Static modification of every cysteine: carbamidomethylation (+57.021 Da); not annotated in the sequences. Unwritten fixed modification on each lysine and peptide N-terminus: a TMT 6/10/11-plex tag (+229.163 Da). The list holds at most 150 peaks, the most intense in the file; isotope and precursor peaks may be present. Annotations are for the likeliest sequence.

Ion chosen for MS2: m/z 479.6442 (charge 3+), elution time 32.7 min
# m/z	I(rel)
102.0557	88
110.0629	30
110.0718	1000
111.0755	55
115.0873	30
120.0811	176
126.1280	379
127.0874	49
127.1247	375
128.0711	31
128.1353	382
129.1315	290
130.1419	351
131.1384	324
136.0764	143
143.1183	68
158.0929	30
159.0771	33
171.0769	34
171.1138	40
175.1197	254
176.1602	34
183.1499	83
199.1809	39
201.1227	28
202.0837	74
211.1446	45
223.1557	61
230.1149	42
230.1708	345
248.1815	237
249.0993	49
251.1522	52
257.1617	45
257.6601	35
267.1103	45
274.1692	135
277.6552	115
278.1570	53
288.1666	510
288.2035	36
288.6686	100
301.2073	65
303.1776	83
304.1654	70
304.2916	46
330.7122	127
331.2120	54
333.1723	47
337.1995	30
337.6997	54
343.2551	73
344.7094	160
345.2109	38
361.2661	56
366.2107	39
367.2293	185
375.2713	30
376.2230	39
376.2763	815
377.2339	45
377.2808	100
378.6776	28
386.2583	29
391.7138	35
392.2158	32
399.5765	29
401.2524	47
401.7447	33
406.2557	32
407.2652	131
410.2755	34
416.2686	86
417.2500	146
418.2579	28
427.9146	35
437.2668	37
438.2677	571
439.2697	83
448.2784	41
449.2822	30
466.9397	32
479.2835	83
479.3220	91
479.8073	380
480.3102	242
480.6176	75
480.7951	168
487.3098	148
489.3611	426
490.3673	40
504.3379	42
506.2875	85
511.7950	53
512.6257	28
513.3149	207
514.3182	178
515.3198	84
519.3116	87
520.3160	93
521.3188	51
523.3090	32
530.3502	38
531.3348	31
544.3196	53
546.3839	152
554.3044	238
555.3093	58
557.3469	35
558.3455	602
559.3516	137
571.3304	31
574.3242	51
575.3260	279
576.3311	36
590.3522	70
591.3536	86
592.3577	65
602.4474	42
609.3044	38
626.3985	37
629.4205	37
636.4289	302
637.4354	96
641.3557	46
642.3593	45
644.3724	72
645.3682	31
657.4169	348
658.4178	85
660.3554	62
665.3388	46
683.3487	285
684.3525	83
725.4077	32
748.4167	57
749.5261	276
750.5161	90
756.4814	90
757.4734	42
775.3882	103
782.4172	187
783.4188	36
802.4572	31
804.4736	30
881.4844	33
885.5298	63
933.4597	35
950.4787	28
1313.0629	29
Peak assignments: y1 +K = 376.2763, y2 +L = 489.3611, y3 +F = 636.4289, y5^3 +IL = 288.2035, b1 +A = 301.2073, b2 +H = 438.2677, b3 +H = 575.3260, b3^2 = 288.1666, b4^2 +I = 344.7094, b5^2 +L = 401.2524, a2 = 410.2755, imm. H = 110.0718, imm. F = 120.0811, tag ion = 230.1708, tag reporter = 126.1280, tag reporter = 127.1247, tag reporter = 128.1353, tag reporter = 129.1315, tag reporter = 130.1419, tag reporter = 131.1384, imm. H M+1 = 111.0755, b3^2 M+1 = 288.6686, b4^2 M+1 = 345.2109, y1 M+1 = 377.2808, b2 M+1 = 439.2697, y2 M+1 = 490.3673, b3 M+1 = 576.3311, y3 M+1 = 637.4354
Leading candidate: AHHILFLK 0.99
Calculated mass: 1435.9069 Da | Matched intensity: 43% | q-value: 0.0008 | Neutral mass: 1435.911 Da | Order taken from the database: none
Likely interfering peptide: FAAATGATPIAGR/3 at m/z 478.28, with y1 = 175.1197, y3 = 303.1776, b2 = 448.2784, y5 = 513.3149, b3 = 519.3116, b4 = 590.3522, b6 = 748.4167

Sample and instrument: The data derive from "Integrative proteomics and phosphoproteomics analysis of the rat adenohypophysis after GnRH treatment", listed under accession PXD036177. The sample analysed here came from Rattus norvegicus. Sample conditions: material: adenohypophysis; multiplexed conditions: negative control and GnRH (gonadorelin) treated. Proteins were cut into peptides with trypsin. The spectra come from Q Exactive HF, and fragmentation was by HCD.